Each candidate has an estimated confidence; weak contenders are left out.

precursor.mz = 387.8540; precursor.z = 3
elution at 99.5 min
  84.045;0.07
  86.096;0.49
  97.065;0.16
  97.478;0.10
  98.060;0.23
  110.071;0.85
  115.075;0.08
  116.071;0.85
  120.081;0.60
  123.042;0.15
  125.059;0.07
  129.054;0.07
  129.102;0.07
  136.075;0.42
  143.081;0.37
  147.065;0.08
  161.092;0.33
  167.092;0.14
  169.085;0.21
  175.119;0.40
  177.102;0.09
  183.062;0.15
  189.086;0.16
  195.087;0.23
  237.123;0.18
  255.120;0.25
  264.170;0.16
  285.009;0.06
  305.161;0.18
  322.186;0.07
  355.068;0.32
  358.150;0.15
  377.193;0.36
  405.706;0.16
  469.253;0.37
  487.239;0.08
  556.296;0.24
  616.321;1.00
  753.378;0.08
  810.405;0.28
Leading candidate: STYGHFFFR (99%)
Modifications: none
Elemental formula: C57H72N14O13
Theoretical neutral mass: 1160.5403 Da
Explained intensity: 57%
Bond coverage: 7 of 8
Protein match: Broad-range acid phosphatase DET1 (DET1, Q99288)
Protein positions: 224-232
Order taken from the database: S1-T2
Peak assignments: 175.119 (y1), 322.186 (y2), 469.253 (y3), 616.321 (y4), 753.378 (y5), 377.193 (y5++), 810.405 (y6), 405.706 (y6++), 487.239 (y7++), 189.086 (b2), 305.161 (y2-NH3), 161.092 (a2), 167.092 (int GH-CO), 195.087 (int GH), 358.150 (int YGH), 110.071 (imm H), 120.081 (imm F), 136.075 (imm Y)

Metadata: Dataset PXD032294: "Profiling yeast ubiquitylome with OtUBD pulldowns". The sample originates from Saccharomyces cerevisiae. Sample conditions: material: whole cell lysate, affinity pulldown eluate; medium: YPD; time: mid-exponential phase. Enzyme: trypsin. Instrument for these spectra: Q Exactive.